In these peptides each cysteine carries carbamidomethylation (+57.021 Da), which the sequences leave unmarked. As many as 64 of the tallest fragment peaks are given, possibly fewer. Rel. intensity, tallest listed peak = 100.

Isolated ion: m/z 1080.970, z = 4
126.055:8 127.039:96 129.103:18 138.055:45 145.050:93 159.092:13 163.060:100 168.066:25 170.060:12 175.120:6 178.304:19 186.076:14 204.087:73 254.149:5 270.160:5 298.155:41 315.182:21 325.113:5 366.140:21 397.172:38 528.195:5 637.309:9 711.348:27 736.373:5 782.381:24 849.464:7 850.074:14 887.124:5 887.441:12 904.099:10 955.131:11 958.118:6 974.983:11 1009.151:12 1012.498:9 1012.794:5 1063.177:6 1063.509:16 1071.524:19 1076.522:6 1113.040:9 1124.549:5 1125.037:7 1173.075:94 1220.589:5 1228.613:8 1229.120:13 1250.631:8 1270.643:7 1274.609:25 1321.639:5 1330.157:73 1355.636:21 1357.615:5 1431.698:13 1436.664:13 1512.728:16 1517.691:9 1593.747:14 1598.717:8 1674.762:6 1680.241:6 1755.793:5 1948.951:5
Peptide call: WKPPSDPNGN(+1864.63)ITHYLVFWER
Conf.: fairly confident, 90%
PTMs: an N-glycan of composition HexNAc2Hex9 on N10; Elemental formula: C186H278N32O85; Intensity explained: 42%; Bond coverage: 7 of 19; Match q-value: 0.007; Source protein: Insulin receptor (INSR, P06213); Order taken from the database: W1-K2, P3-D6, P7-I11, T12-Y14, F17-E19
Identified fragments:
126.055 8 ?
127.039 96 ?
129.103 18 ?
138.055 45 HexNAc fragment oxonium
145.050 93 ?
159.092 13 W immonium
163.060 100 ?
168.066 25 HexNAc-2H2O oxonium
170.060 12 ?
175.120 6 y(1)
178.304 19 ?
186.076 14 HexNAc-H2O oxonium
204.087 73 HexNAc oxonium
254.149 5 ?
270.160 5 ?
298.155 41 b(2)-NH3
315.182 21 b(2)
325.113 5 ?
366.140 21 HexHexNAc oxonium
397.172 38 int. PPSD
528.195 5 Hex2HexNAc oxonium
637.309 9 y(4)
711.348 27 b(6)
736.373 5 y(5)
782.381 24 ?
849.464 7 y(6)
850.074 14 ?
887.124 5 ?
887.441 12 ?
904.099 10 ?
955.131 11 ?
958.118 6 ?
974.983 11 b(17)-H2O 2+
1009.151 12 ?
1012.498 9 ?
1012.794 5 ?
1063.177 6 ?
1063.509 16 ?
1071.524 19 y(18) 2+
1076.522 6 ?
1113.040 9 ?
1124.549 5 ?
1125.037 7 ?
1173.075 94 ?
1220.589 5 ?
1228.613 8 Y0 2+
1229.120 13 Y0 2+ iso1
1250.631 8 y(9)
1270.643 7 ?
1274.609 25 ?
1321.639 5 ?
1330.157 73 Y1 2+
1355.636 21 ?
1357.615 5 ?
1431.698 13 Y2 2+
1436.664 13 ?
1512.728 16 Y3 2+
1517.691 9 ?
1593.747 14 Y4 2+
1598.717 8 ?
1674.762 6 Y5 2+
1680.241 6 ?
1755.793 5 ?
1948.951 5 ?

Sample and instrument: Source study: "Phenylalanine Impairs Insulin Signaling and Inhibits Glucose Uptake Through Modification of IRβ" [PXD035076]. This sample is of Homo sapiens origin. Recorded for this sample: strain: HepG2; material: cells; genotype: ectopic expression of FLAG-tagged insulin receptor; extract: anti-FLAG immunoprecipitation of insulin receptor, on-bead trypsin digest. The proteins had been digested by trypsin. Spectra were acquired by HCD fragmentation; the instrument was Orbitrap Fusion Lumos.